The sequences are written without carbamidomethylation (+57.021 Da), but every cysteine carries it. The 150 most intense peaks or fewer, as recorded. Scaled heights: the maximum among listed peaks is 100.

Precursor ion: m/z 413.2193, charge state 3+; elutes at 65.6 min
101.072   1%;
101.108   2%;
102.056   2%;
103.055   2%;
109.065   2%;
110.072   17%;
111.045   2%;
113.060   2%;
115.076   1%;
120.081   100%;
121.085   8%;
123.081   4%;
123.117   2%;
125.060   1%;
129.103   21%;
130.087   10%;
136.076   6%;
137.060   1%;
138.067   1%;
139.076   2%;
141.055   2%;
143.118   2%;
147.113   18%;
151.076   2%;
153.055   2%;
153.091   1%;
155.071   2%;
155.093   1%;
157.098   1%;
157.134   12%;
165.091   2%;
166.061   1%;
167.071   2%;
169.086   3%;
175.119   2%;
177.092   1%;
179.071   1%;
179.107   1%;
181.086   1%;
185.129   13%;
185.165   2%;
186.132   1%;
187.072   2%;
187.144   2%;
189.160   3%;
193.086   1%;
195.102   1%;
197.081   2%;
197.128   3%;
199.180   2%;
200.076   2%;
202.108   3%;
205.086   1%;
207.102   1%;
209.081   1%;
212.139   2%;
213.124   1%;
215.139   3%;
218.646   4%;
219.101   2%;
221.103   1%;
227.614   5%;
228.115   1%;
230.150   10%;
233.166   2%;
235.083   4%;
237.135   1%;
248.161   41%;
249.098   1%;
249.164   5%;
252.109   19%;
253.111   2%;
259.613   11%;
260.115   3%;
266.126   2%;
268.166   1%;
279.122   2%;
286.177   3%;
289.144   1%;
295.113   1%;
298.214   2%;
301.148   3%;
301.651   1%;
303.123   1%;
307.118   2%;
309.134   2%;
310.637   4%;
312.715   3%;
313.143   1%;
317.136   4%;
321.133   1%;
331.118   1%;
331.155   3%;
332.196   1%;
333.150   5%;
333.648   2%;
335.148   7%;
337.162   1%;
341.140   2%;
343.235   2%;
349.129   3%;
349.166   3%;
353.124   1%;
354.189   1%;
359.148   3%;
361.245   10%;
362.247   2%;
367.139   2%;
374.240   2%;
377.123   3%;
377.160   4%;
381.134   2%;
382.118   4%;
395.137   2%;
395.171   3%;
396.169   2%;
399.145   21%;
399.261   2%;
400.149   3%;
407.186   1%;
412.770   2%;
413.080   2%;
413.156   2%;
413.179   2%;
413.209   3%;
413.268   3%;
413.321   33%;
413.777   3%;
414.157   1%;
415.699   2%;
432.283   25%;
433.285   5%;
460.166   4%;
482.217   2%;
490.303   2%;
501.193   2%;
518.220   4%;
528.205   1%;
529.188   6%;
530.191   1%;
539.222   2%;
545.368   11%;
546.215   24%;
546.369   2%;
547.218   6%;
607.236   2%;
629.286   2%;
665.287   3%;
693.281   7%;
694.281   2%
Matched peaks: imm F (120.08) | y2 (248.16) | y4 (432.28) | b4 (546.22) | b3 (399.15) | y1-H2O (129.10) | b2 (252.11) | y1 (147.11) | imm H (110.07) | internal IA (185.13) | internal IA-CO (157.13) | y5 (545.37) | y3 (361.25) | y2-H2O (230.15) | y1-NH3 (130.09) | imm F 13C (121.09) | b3-CH4SO (335.15) | b5 (693.28) | b4 13C (547.22) | b4-NH3 (529.19) | y4 13C (433.29) | y2 13C (249.16) | a4 (518.22) | b3-NH3 (382.12) | b2-NH3 (235.08) | internal IT (215.14) | internal AIT (286.18) | b3 13C (400.15) | b6-NH3 2+ (395.17) | a5 (665.29) | internal IT-H2O (197.13) | b5 13C (694.28) | b3 2+ (200.08) | internal IAI (298.21) | b3-H2O (381.13) | y5 13C (546.37) | internal IT-CO (187.14) | y3-H2O (343.24) | b4-CH4SO (482.22) | y3 13C (362.25) | b5-CH4SO (629.29) | internal IAIT (399.26) | imm K (101.11) | b2 13C (253.11) | internal FIA (332.20) | b4-NH3 13C (530.19) | internal M(ox)F (295.11) | internal AIT-H2O (268.17) | b4-H2O (528.21) | internal IA 13C (186.13)
Best candidate: NHM(ox)FFIAITK
How sure: 99%
Other possibilities: none close
Mods: oxidation on M3; Formula: C58H88N14O14S; Precursor mass error: +2.9 ppm; Matched intensity: 65%; Cleavages seen: 8 of 9; Species: Homo sapiens; Observed mass: 1236.636 Da; Order taken from the database: N1-H2

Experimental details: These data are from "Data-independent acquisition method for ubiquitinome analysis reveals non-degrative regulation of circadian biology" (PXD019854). Biological source: Homo sapiens. Recorded for this sample: strain: U2OS; material: cells; treatment: MG132 (proteasome inhibitor); dose: 10 µM; time: 4 h; medium: DMEM with 10% fetal bovine serum; extract: diGly (K-ε-GG) antibody enrichment; fraction: pool P2. The proteins had been digested by trypsin. Instrument = Q Exactive; fragmentation = HCD.